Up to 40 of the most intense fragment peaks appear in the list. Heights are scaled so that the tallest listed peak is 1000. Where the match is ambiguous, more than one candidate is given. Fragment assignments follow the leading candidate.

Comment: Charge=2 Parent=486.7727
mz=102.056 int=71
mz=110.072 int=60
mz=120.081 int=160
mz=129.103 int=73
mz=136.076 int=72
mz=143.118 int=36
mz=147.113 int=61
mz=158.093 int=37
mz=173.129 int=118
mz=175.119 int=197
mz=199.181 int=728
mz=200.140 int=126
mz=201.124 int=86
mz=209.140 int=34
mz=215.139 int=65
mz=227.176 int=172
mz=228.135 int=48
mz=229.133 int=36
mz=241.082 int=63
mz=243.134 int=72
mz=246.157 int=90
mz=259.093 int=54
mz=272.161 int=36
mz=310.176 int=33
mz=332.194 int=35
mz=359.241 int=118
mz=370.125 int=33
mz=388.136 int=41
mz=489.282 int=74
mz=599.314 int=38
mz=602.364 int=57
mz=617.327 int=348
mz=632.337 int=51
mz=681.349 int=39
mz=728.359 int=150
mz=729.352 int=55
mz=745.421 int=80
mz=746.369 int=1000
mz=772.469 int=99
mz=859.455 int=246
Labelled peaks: imm. E = 102.056 | y1-NH3 = 158.093 | y1 = 175.119 | a2 = 199.181 | int(LE-CO) = 215.139 | b2 = 227.176 | y2-NH3 = 229.133 | int(EE-H2O) = 241.082 | int(LE) = 243.134 | y2 = 246.157 | int(EE) = 259.093 | y3 = 359.241 | int(EEE-H2O) = 370.125 | int(EEE) = 388.136 | y5-H2O = 599.314 | y5 = 617.327 | y6-H2O = 728.359 | y6 = 746.369 | y7 = 859.455
Best match: LLEEELAR 99%
Molecular formula: C42H73N11O15; Error: +2.1 ppm; Cleavages seen: 6 of 7; Taxon: Homo sapiens; Order taken from the database: none

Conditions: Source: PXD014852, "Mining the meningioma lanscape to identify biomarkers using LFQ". Species: Homo sapiens. Label-free global proteomics of surgically resected meningioma tissue and non-tumor controls (dura and arachnoid mater) from individual patients, analysed by WHO grade and radiological parameters to find prognostic markers. This deposit contains a single run from a meningioma tissue sample. Sample conditions: material: brain tumor tissue; clinical group: meningioma. Cleavage enzyme: trypsin. Acquisition: HCD on Q Exactive.